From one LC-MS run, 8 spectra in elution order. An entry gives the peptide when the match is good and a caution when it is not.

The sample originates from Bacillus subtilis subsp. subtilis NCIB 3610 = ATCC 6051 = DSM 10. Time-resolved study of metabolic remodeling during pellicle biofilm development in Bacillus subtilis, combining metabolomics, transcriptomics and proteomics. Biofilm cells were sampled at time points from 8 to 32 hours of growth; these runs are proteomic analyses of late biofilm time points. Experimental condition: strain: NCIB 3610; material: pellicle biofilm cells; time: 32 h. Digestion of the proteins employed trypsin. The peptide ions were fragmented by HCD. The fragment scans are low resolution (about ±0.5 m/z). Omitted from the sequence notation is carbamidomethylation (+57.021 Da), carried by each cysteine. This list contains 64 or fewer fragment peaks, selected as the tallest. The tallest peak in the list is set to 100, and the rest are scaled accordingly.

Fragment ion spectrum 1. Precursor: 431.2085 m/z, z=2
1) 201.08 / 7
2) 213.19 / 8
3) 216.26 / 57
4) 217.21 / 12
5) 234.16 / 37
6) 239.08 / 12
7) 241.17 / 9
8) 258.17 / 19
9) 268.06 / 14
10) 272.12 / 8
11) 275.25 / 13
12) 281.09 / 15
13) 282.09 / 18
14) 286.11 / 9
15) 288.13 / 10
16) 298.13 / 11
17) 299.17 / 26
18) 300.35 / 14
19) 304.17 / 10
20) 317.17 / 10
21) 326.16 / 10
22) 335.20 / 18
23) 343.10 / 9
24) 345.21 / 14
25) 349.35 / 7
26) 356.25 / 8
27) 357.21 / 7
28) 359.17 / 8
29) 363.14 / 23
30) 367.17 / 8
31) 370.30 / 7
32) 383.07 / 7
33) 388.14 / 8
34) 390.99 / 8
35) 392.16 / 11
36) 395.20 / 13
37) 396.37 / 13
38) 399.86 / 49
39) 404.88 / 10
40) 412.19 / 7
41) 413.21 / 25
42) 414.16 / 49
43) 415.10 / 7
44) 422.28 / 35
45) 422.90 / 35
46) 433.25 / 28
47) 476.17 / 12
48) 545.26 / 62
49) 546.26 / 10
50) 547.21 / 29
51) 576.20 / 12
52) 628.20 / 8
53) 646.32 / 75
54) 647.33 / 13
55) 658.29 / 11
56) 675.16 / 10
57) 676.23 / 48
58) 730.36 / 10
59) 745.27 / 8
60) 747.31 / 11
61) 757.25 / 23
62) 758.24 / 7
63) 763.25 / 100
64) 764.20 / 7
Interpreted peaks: none made
Rank 1: no peptide assigned

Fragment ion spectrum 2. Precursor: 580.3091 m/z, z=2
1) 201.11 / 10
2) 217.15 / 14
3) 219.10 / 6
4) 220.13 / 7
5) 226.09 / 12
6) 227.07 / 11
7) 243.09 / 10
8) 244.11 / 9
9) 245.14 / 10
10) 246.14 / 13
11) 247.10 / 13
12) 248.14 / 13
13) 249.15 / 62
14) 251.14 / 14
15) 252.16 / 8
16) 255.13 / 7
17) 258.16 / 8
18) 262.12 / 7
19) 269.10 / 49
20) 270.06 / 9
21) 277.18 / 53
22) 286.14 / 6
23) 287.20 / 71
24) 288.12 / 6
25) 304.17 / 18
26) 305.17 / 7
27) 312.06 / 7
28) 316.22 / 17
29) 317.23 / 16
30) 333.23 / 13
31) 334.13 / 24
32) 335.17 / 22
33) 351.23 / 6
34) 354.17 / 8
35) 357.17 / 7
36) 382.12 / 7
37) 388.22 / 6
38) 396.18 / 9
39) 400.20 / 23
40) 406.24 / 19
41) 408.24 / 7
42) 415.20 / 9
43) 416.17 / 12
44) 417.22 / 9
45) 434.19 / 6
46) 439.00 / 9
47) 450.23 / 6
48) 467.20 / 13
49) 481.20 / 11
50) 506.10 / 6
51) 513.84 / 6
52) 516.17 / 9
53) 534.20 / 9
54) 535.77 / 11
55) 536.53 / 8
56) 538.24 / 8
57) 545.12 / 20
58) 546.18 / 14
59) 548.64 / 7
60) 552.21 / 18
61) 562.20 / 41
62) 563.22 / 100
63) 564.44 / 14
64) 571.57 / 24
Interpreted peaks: none made
Rank 1: no reliable match

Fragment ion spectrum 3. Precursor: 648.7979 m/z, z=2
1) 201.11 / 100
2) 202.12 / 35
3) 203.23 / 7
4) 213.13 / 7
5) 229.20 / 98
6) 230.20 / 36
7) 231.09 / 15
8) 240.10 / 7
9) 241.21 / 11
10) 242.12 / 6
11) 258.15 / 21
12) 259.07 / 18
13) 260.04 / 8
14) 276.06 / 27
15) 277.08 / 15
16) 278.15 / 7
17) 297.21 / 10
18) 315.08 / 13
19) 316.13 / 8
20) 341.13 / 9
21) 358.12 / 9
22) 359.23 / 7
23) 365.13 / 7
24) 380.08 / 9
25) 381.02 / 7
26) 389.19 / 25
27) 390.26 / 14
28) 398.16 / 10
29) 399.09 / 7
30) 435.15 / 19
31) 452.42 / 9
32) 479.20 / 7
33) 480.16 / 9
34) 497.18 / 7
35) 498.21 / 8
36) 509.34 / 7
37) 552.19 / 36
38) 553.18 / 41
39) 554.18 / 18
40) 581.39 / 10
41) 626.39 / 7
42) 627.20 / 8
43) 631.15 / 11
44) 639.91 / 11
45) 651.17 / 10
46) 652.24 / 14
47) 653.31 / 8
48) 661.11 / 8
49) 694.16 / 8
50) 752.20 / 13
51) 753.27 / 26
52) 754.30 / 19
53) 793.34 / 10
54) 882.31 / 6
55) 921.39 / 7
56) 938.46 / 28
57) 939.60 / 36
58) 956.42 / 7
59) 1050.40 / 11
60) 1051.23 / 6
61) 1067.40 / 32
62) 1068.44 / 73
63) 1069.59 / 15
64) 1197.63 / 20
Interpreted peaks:
b2 213.13
b3 341.13
y3 435.15
p-18^2+ 639.91
y6 694.16
y7 793.34
y8-18 938.46
y8 956.42
Rank 1: DPQYVSGDPYR (0.35); anything else (0.65)

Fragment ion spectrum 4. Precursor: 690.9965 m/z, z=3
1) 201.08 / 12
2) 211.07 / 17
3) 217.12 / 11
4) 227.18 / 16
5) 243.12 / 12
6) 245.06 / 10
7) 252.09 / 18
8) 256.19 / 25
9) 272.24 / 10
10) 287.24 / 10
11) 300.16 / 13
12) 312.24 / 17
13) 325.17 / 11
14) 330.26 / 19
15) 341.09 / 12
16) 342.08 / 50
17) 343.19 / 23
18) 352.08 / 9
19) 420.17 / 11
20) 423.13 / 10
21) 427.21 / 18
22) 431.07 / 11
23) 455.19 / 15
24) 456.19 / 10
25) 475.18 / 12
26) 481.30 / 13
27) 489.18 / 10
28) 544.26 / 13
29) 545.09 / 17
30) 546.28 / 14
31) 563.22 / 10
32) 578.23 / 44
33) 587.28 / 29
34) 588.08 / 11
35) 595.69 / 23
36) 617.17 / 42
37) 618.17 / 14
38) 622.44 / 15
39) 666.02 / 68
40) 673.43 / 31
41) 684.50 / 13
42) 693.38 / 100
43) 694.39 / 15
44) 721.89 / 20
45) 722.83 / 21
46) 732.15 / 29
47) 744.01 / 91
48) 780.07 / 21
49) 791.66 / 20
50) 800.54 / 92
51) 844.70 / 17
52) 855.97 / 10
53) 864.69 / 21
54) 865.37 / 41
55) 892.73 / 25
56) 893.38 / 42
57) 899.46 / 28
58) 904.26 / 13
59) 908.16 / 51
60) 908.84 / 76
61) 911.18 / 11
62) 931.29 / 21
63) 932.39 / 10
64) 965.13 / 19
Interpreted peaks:
y2-17 243.12
b3 287.24
y3 420.17
y10^2+ 617.17
y11^2+ 666.02
y13^2+ 780.07
y14^2+ 844.70
y15^2+ 893.38
Rank 1: TANPEDIPEELRNGDCLK (0.55); anything else (0.45)

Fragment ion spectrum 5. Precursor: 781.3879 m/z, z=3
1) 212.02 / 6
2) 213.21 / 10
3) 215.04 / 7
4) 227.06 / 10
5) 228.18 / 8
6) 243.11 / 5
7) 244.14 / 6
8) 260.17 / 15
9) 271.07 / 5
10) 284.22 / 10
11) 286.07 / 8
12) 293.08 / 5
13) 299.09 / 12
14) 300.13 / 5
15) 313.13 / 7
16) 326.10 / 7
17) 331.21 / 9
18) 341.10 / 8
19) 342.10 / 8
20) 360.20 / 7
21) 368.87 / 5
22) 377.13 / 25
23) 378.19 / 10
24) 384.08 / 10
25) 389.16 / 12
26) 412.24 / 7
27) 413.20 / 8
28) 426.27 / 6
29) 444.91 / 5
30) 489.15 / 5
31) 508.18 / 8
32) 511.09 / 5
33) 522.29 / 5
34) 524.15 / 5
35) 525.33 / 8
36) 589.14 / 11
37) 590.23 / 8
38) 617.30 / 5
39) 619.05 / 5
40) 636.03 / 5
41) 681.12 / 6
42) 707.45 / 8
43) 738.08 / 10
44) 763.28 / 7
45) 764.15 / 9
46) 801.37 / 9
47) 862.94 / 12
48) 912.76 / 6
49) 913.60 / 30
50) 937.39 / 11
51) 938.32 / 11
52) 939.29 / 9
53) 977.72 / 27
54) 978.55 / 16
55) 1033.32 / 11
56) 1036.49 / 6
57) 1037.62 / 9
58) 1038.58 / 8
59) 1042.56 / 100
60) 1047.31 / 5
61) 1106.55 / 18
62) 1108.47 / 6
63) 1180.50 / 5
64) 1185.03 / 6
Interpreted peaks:
b2-17 243.11
b2 260.17
y3-17 360.20
y3 377.13
b3 389.16
y5 589.14
y12^2+ 707.45
y7 801.37
y14^2+ 862.94
y16^2+ 977.72
y18^2+ 1106.55
Rank 1: MKEETFYLVREDVLPDAMR (0.95)

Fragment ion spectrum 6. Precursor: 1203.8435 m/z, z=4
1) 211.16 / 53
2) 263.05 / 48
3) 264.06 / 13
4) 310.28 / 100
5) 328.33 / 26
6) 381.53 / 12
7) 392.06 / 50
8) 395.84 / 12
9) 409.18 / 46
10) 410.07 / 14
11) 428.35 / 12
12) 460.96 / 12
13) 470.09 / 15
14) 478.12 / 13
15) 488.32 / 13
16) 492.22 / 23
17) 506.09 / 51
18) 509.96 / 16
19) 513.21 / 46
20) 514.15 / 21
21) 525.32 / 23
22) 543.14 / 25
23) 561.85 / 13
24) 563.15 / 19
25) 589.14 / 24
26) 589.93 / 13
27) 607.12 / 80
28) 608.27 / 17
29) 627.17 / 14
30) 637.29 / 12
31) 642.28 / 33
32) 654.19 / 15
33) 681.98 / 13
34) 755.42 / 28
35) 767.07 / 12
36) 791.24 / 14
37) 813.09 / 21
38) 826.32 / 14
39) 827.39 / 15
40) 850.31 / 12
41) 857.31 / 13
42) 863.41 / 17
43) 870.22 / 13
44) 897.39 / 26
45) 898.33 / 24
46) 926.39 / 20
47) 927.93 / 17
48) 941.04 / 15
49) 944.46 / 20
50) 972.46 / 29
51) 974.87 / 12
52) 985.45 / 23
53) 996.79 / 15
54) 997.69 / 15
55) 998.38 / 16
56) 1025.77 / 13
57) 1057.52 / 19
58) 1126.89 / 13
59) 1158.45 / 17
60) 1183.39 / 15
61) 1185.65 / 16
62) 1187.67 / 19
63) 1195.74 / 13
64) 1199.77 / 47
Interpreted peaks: none made
Rank 1: none found

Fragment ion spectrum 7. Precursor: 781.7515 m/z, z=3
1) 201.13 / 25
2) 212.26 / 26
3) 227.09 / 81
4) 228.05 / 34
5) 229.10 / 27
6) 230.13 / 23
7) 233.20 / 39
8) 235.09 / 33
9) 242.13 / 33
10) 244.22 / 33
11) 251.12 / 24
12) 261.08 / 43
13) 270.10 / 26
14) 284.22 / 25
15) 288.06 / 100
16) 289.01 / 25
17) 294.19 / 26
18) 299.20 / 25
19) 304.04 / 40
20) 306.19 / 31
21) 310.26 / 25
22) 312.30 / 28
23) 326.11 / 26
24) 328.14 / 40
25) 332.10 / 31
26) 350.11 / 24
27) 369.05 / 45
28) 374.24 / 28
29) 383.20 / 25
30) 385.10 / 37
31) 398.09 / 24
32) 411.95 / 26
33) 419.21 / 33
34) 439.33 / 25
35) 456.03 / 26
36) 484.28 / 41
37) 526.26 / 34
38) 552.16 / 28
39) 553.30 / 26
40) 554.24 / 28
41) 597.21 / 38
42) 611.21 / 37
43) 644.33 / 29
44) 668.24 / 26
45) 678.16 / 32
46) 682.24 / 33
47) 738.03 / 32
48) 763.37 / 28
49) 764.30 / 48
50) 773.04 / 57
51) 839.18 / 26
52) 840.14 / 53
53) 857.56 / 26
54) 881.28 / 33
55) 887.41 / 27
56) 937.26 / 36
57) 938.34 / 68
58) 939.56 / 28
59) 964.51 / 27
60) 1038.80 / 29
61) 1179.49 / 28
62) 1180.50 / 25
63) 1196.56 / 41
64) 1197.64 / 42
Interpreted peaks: none made
Rank 1: unidentified

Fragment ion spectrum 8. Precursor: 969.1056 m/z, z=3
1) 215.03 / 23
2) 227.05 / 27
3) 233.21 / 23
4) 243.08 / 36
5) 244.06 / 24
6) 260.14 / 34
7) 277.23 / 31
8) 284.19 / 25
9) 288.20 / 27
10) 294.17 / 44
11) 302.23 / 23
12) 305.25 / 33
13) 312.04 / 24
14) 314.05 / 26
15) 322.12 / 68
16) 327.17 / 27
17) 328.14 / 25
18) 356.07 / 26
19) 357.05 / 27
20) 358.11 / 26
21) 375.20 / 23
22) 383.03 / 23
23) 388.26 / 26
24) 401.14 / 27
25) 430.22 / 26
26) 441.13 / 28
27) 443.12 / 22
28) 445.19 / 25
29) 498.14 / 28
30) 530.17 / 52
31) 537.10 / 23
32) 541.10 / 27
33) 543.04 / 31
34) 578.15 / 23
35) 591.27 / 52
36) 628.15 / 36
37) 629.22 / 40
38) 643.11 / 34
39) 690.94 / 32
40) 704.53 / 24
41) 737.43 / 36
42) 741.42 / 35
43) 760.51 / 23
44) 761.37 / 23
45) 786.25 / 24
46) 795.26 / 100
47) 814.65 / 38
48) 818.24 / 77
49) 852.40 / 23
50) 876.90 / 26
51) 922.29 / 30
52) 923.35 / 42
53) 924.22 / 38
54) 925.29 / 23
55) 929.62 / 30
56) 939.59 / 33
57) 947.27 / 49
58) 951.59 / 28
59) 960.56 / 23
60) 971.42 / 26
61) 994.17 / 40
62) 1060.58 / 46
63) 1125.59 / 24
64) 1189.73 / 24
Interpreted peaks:
y2 260.14
a3 302.23
b3-18 312.04
b4-18 441.13
y4 537.10
b13-18^2+ 704.53
y6 737.43
y7 852.40
y8 923.35
y9 994.17
y10 or b10 1125.59
Rank 1: DTLETDYTVSVNSPEEMAADAENYLK (0.90)